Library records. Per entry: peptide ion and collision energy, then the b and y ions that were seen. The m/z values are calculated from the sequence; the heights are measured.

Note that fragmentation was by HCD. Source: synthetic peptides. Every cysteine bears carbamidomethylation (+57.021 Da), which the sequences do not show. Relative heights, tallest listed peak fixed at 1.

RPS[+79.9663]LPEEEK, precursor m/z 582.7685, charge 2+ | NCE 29
147.113 ... 0.430 (y1)
254.161 ... 1.000 (b2)
276.155 ... 0.360 (y2)
405.198 ... 0.160 (y3)
631.293 ... 0.270 (y5)
744.377 ... 0.120 (y6)
760.339 ... 0.150 (b6)
889.382 ... 0.320 (b7)
911.376 ... 0.200 (y7)
1018.424 ... 0.120 (b8)

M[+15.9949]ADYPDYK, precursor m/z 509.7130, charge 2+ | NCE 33
147.113 ... 0.030 (y1)
219.080 ... 1.000 (b2)
310.176 ... 0.790 (y2)
334.107 ... 0.690 (b3)
343.163 ... 0.230 (y5++)
400.677 ... 0.020 (y6++)
522.256 ... 0.090 (y4)
685.319 ... 0.930 (y5)
709.250 ... 0.090 (b6)
800.346 ... 0.150 (y6)
871.383 ... 0.080 (y7)

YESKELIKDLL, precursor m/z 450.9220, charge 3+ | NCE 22
132.102 ... 0.270 (y1)
245.186 ... 0.020 (y2)
293.113 ... 0.250 (b2)
301.200 ... 0.030 (y5++)
319.145 ... 0.050 (b5++)
357.742 ... 0.020 (y6++)
375.687 ... 0.060 (b6++)
380.145 ... 0.010 (b3)
432.229 ... 0.020 (b7++)
486.310 ... 0.020 (y8++)
488.308 ... 0.190 (y4)
496.277 ... 0.010 (b8++)
508.240 ... 0.020 (b4)
529.826 ... 1.000 (y9++)
553.790 ... 0.150 (b9++)
594.348 ... 0.680 (y10++)
601.392 ... 0.190 (y5)
610.332 ... 0.440 (b10++)
637.283 ... 0.050 (b5)
714.476 ... 0.050 (y6)
750.367 ... 0.080 (b6)
843.519 ... 0.040 (y7)
863.451 ... 0.040 (b7)
1106.573 ... 0.010 (b9)

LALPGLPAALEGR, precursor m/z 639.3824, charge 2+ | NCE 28
185.128 ... 0.250 (b2)
232.140 ... 0.020 (y2)
298.213 ... 0.100 (b3)
357.201 ... 0.070 (y7++)
361.183 ... 0.010 (y3)
413.743 ... 0.030 (y8++)
452.287 ... 0.070 (b5)
474.267 ... 0.010 (y4)
490.780 ... 1.000 (y10++)
545.304 ... 0.020 (y5)
547.322 ... 0.240 (y11++)
565.371 ... 0.090 (b6)
616.341 ... 0.020 (y6)
713.394 ... 0.660 (y7)
826.478 ... 0.030 (y8)
883.500 ... 0.080 (y9)
980.552 ... 0.680 (y10)
1093.636 ... 0.020 (y11)

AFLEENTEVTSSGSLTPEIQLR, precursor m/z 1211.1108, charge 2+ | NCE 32
175.119 ... 0.100 (y1)
219.113 ... 0.230 (b2)
288.203 ... 0.090 (y2)
332.197 ... 0.130 (b3)
416.262 ... 0.170 (y3)
461.239 ... 0.070 (b4)
529.346 ... 0.140 (y4)
590.282 ... 0.060 (b5)
755.441 ... 1.000 (y6)
805.373 ... 0.070 (b7)
856.489 ... 0.380 (y7)
934.415 ... 0.060 (b8)
969.573 ... 0.120 (y8)
1033.484 ... 0.030 (b9)
1056.605 ... 0.110 (y9)
1113.626 ... 0.320 (y10)
1200.658 ... 0.310 (y11)
1287.690 ... 0.370 (y12)
1388.738 ... 0.800 (y13)
1487.806 ... 0.320 (y14)
1616.849 ... 0.200 (y15)
1717.897 ... 0.120 (y16)
1831.940 ... 0.100 (y17)

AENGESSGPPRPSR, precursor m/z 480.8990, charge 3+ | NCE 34
175.119 ... 0.130 (y1)
201.087 ... 0.260 (b2)
315.130 ... 0.020 (b3)
355.209 ... 0.080 (y6++)
359.204 ... 0.110 (y3)
383.720 ... 0.150 (y7++)
427.236 ... 0.200 (y8++)
470.752 ... 0.640 (y9++)
535.273 ... 0.190 (y10++)
563.784 ... 0.730 (y11++)
620.805 ... 1.000 (y12++)
685.326 ... 0.060 (y13++)

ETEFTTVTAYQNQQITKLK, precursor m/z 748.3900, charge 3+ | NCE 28
147.113 ... 0.090 (y1)
231.098 ... 0.140 (b2)
260.197 ... 0.100 (y2)
360.140 ... 0.140 (b3)
388.292 ... 0.080 (y3)
486.795 ... 0.020 (y8++)
489.340 ... 0.160 (y4)
550.825 ... 0.030 (y9++)
602.424 ... 0.080 (y5)
632.356 ... 0.150 (y10++)
667.875 ... 0.190 (y11++)
718.399 ... 0.790 (y12++)
767.933 ... 0.490 (y13++)
818.457 ... 0.820 (y14++)
858.541 ... 0.050 (y7)
868.981 ... 1.000 (y15++)
942.515 ... 0.430 (y16++)
972.584 ... 0.170 (y8)
1007.036 ... 0.250 (y17++)
1057.560 ... 0.020 (y18++)
1100.642 ... 0.150 (y9)
1263.706 ... 0.180 (y10)
1334.743 ... 0.090 (y11)
1435.790 ... 0.150 (y12)
1534.859 ... 0.020 (y13)

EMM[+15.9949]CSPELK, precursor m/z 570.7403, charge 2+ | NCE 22
147.113 ... 0.333 (y1)
260.197 ... 0.283 (y2)
261.090 ... 0.111 (b2)
389.239 ... 0.061 (y3)
408.126 ... 0.071 (b3)
440.699 ... 1.000 (y7++)
486.292 ... 0.959 (y4)
506.219 ... 0.151 (y8++)
568.156 ... 0.020 (b4)
573.324 ... 0.737 (y5)
655.188 ... 0.030 (b5)
733.355 ... 0.858 (y6)
880.390 ... 0.263 (y7)
994.368 ... 0.030 (b8)

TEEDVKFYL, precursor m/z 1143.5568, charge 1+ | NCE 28
231.098 ... 0.150 (b2)
295.165 ... 0.020 (y2)
360.140 ... 0.070 (b3)
442.234 ... 0.020 (y3)
475.167 ... 0.510 (b4)
570.329 ... 0.450 (y4)
574.235 ... 0.450 (b5)
669.397 ... 0.130 (y5)
702.330 ... 0.150 (b6)
784.424 ... 0.040 (y6)
849.399 ... 1.000 (b7)
913.467 ... 0.040 (y7)
1012.462 ... 0.520 (b8)

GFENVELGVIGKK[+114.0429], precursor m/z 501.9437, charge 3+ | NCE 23
205.097 ... 0.510 (b2)
223.640 ... 0.010 (y3++)
261.156 ... 0.090 (y1)
280.182 ... 0.390 (y4++)
329.716 ... 0.120 (y5++)
334.140 ... 0.130 (b3)
358.227 ... 0.150 (y6++)
389.251 ... 0.090 (y2)
414.769 ... 0.140 (y7++)
446.272 ... 0.990 (y3)
448.183 ... 0.070 (b4)
479.290 ... 0.240 (y8++)
528.824 ... 0.180 (y9++)
547.251 ... 0.150 (b5)
559.356 ... 1.000 (y4)
585.846 ... 0.340 (y10++)
650.367 ... 0.770 (y11++)
658.425 ... 0.130 (y5)
676.294 ... 0.110 (b6)
715.446 ... 0.390 (y6)
723.901 ... 0.010 (y12++)
789.378 ... 0.040 (b7)
828.530 ... 0.110 (y7)
846.399 ... 0.220 (b8)
945.468 ... 0.160 (b9)
957.573 ... 0.080 (y8)
1056.641 ... 0.010 (y9)

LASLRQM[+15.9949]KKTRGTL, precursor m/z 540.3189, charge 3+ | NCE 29
185.128 ... 0.194 (b2)
272.160 ... 0.016 (b3)
338.211 ... 0.048 (y6++)
402.259 ... 0.016 (y7++)
536.818 ... 0.065 (b9++)
539.805 ... 0.290 (y9++)
547.320 ... 0.081 (y5)
617.856 ... 0.048 (y10++)
669.404 ... 0.016 (b6)
674.398 ... 0.065 (y11++)
675.415 ... 0.081 (y6)
717.914 ... 1.000 (y12++)
753.433 ... 0.629 (y13++)